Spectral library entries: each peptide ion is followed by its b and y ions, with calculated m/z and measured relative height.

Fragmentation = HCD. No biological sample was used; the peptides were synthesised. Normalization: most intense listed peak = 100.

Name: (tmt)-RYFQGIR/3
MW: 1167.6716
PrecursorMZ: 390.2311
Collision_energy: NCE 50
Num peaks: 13
175.1190 100 y1
193.6393 31 b1++
288.2030 6 y2
345.2245 21 y3
348.7052 4 b3++
386.2713 7 b1
392.2110 1 y6++
412.7345 2 b4++
473.2831 9 y4
549.3347 2 b2
620.3515 6 y5
696.4031 6 b3
783.4148 4 y6

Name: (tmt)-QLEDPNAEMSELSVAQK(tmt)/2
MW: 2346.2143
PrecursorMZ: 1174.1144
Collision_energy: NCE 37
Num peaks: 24
358.2288 61 b1
376.2757 27 y1
471.3128 22 b2
504.3343 18 y2
575.3714 32 y3
600.3555 26 b3
674.4398 9 y4
715.3824 100 b4
761.4719 16 y5
812.4351 2 b5
874.5559 8 y6
926.4781 9 b6
997.5152 8 b7
1003.5985 3 y7
1090.6306 6 y8
1126.5577 9 b8
1221.6710 4 y9
1257.5983 4 b9
1344.6302 2 b10
1350.7136 2 y10
1421.7507 2 y11
1473.6729 4 b11
1586.7570 1 b12
1632.8464 5 y13

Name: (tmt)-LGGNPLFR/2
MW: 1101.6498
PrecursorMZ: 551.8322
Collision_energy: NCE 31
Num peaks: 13
175.1190 66 y1
322.1874 5 y2
343.2543 26 b1
400.2757 4 b2
457.2972 4 b3
532.3242 14 y4
571.3401 100 b4
646.3671 2 y5
668.3929 5 b5
703.3886 5 y6
760.4100 38 y7
781.4769 38 b6
928.5453 23 b7

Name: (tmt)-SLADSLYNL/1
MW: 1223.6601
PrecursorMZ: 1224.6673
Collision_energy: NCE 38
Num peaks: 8
317.2022 42 b1
430.2863 33 b2
501.3234 22 b3
616.3503 100 b4
703.3824 57 b5
816.4664 23 b6
979.5298 7 b7
1093.5728 4 b8

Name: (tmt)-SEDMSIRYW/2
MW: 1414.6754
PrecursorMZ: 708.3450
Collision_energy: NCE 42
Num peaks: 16
205.0972 12 y1
317.2022 10 b1
368.1605 10 y2
446.2448 16 b2
524.2616 8 y3
524.7684 11 b7++
561.2718 100 b3
606.3000 4 b8++
637.3456 5 y4
692.3123 44 b4
724.3777 6 y5
779.3443 74 b5
855.4182 49 y6
892.4283 14 b6
970.4451 11 y7
1099.4877 5 y8

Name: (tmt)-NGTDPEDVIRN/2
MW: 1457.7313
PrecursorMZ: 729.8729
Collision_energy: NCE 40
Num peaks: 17
133.0608 2 y1
289.1619 4 y2
344.2131 17 b1
401.2346 6 b2
402.2459 4 y3
501.3144 31 y4
502.2823 14 b3
616.3413 8 y5
617.3092 100 b4
663.8462 4 b10++
842.4366 50 y7
957.4636 1 y8
958.4315 22 b7
1057.4999 4 b8
1058.5112 2 y9
1115.5327 1 y10
1170.5840 1 b9

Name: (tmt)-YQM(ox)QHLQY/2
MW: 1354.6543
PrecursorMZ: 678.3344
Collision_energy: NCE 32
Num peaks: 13
182.0812 2 y1
310.1397 10 y2
393.2336 6 b1
423.2238 3 y3
467.2261 100 b5++
521.2921 16 b2
523.7682 36 b6++
560.2827 6 y4
587.7975 40 b7++
668.3275 17 b3
796.3861 50 b4
933.4450 25 b5
1046.5291 7 b6

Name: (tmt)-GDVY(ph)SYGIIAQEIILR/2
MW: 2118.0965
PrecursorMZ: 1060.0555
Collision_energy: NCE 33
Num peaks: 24
175.1190 59 y1
287.1917 21 b1
288.2030 27 y2
401.2871 20 y3
402.2186 100 b2
501.2870 31 b3
514.3712 29 y4
643.4138 16 y5
744.3167 19 b4
771.4723 18 y6
831.3487 15 b5
842.5094 35 y7
955.5935 29 y8
994.4120 16 b6
1125.6990 30 y10
1164.5176 36 b8
1277.6017 34 b9
1288.7623 18 y11
1348.6388 14 b10
1375.7944 14 y12
1605.7399 10 b12
1618.8241 14 y13
1717.8925 19 y14
1944.9921 10 b15

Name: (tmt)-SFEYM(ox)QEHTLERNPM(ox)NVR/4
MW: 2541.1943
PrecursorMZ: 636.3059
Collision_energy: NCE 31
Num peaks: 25
175.1190 14 y1
316.6629 14 y5++
451.7349 10 y7++
461.5701 24 y11+++
464.2707 10 b2
504.5843 5 y12+++
516.2562 10 y8++
572.7982 24 y9++
593.3132 71 b3
596.2823 5 y14+++
623.3221 62 y10++
637.6350 10 b13+++
649.2897 14 b8++
650.6367 10 y15+++
691.8515 67 y11++
699.8135 10 b9++
746.3614 5 y6
756.3766 100 b4
757.0120 5 b16+++
790.0349 5 b17+++
820.4021 33 y13++
893.9198 5 y14++
903.4120 24 b5
1031.4706 10 b6
1160.5132 14 b7

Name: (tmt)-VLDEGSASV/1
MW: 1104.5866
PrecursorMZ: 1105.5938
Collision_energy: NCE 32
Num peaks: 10
205.1183 2 y2
329.2386 58 b1
442.3227 35 b2
557.3496 100 b3
686.3922 37 b4
743.4137 22 b5
777.3625 2 y8
830.4457 38 b6
901.4828 29 b7
988.5148 20 b8

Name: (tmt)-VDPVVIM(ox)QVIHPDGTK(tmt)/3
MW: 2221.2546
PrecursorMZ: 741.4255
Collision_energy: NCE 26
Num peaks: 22
329.2386 2 b1
373.7159 2 y5++
376.2757 2 y1
442.2454 10 y6++
444.2656 12 b2
498.7874 2 y7++
534.3448 5 y3
640.3867 2 b4
649.3718 2 y4
738.9259 22 b11++
742.4106 100 y11++
746.4246 36 y5
844.9658 2 b13++
852.5392 4 b6
883.4835 8 y6
890.0054 11 y14++
947.5189 2 y15++
996.5676 3 y7
999.5746 1 b7
1127.6332 1 b8
1226.7017 2 b9
1339.7856 5 b10

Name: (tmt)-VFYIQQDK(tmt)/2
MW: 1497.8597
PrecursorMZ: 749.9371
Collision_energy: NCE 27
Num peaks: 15
329.2386 75 b1
376.2757 100 y1
476.3070 39 b2
491.3027 17 y2
585.8215 3 y7++
619.3613 21 y3
639.3704 41 b3
747.4199 41 y4
752.4544 36 b4
860.5039 25 y5
880.5130 15 b5
1008.5716 7 b6
1023.5672 21 y6
1123.5985 36 b7
1170.6356 43 y7